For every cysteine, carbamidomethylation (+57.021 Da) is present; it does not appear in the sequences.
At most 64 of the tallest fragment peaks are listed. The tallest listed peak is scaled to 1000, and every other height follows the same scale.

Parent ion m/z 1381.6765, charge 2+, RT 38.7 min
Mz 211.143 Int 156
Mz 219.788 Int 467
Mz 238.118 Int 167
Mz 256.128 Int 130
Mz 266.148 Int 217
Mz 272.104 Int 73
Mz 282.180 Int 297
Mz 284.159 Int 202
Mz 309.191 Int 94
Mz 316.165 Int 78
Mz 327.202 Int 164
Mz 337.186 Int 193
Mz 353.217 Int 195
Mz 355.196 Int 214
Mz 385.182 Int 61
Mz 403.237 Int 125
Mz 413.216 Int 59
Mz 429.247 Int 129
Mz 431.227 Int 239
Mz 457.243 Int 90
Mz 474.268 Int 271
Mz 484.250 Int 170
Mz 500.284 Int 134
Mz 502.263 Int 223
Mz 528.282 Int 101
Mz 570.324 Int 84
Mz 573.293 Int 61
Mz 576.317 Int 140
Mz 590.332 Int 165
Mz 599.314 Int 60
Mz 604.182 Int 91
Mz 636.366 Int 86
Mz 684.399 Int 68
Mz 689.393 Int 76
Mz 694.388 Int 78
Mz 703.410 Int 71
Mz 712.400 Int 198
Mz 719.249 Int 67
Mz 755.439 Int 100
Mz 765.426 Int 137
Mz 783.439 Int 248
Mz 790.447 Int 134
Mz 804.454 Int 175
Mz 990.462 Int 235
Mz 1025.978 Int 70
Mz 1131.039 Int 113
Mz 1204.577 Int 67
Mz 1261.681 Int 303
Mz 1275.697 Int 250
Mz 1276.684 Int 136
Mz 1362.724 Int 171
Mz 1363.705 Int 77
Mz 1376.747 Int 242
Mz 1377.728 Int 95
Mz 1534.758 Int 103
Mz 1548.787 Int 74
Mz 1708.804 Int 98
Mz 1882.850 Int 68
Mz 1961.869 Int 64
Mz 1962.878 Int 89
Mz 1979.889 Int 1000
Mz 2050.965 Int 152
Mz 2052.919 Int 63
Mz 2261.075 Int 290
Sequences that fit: no peptide assigned
Measured neutral mass: 2761.338 Da

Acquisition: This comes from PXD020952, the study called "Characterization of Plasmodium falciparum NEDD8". The sample is from Plasmodium falciparum D10. Sample conditions: strain: D10; material: asexual erythrocytic stage parasites (saponin-isolated); genotype: expressing HA-tagged PfNEDD8; treatment: anti-HA immunoprecipitation; medium: RPMI1640-albumax in human erythrocytes; time: asynchronous culture; extract: anti-HA immunoprecipitate, in-gel trypsin digest. The protein sample was treated with trypsin for digestion. These are HCD spectra acquired on Q Exactive HF.